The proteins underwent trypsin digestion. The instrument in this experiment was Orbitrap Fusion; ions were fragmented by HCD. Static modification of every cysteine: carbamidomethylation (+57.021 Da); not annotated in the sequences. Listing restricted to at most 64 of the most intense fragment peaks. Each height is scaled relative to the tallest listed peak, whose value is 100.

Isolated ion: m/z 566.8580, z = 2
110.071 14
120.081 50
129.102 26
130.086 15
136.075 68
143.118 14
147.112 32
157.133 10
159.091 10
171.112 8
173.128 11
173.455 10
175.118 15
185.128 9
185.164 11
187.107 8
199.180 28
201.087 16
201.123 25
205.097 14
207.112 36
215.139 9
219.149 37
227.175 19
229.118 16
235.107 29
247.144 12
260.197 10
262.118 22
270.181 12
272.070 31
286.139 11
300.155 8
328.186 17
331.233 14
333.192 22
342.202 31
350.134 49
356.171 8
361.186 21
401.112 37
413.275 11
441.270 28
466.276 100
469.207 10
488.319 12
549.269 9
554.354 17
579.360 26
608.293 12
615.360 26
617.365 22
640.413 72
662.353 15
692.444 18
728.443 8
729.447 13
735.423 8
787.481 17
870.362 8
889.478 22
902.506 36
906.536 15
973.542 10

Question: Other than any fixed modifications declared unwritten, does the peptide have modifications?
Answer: No reportable modification.

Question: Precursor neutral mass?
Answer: M = (m/z − 1.00728) × 2 = 1131.701 Da.

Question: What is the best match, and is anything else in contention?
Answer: LLDVLIPPPR
Assignment confidence: confident

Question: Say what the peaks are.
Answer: {"y(1)": 175.12, "a(2)": 199.18, "b(2)": 227.18, "int LDV": 328.19, "b(3)": 342.20, "a(4)": 413.28, "b(4)": 441.27, "y(4)": 466.28, "b(5)": 554.35, "y(5)": 579.36, "y(6)": 692.44, "y(8)": 906.54}

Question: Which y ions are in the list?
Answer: y1, y4, y5, y6 and y8.